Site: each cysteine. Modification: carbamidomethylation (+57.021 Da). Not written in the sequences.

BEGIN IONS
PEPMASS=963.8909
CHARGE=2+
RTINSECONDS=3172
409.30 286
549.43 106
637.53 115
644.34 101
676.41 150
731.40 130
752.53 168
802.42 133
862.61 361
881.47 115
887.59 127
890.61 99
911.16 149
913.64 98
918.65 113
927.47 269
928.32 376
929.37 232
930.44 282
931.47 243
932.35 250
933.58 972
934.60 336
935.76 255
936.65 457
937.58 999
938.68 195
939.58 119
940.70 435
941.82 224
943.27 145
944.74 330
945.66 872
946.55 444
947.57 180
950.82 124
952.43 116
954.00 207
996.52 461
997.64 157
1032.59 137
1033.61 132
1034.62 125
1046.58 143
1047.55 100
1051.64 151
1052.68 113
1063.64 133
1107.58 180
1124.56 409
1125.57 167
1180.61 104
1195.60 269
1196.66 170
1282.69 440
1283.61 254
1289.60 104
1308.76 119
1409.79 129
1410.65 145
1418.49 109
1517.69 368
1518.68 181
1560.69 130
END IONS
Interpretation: AMYDYSAQDEDEVSFR isolated at M+1 (probable)
Modified residues: none | Theoretical neutral mass: 1924.7785 Da | Intensity explained: 35% | Bonds covered: 12 of 15 | Protein match: LIM zinc-binding domain-containing Nebulette (Nebl, Q9DC07) | Taxon: Mus musculus | Precursor neutral mass: 1925.767 Da (M+1 peak)
Peak labels:
409.30 → y(3)
637.53 → y(5)
644.34 → b(5)
731.40 → b(6)
752.53 → y(6)
802.42 → b(7)
862.61 → y(14)++
881.47 → y(7)
928.32 → y(15)++
930.44 → b(8)
996.52 → y(8)
997.64 → y(8) 13C
1124.56 → y(9)
1125.57 → y(9) 13C
1195.60 → y(10)
1196.66 → y(10) 13C
1282.69 → y(11)
1283.61 → y(11) 13C
1289.60 → b(11)
1418.49 → b(12)
1517.69 → b(13)
1518.68 → b(13) 13C
1560.69 → y(13)

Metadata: Origin (species): Mus musculus. Tissue protein extracts separated by SDS-PAGE (65 µg), gel slices digested in-gel with trypsin; phosphopeptides enriched by SCX fractionation and IMAC; LC-MS/MS on LTQ-Velos-Orbitrap. Digestion protease: trypsin. MS2 fragmentation method: CID. Fragment m/z values are accurate only to about 0.5.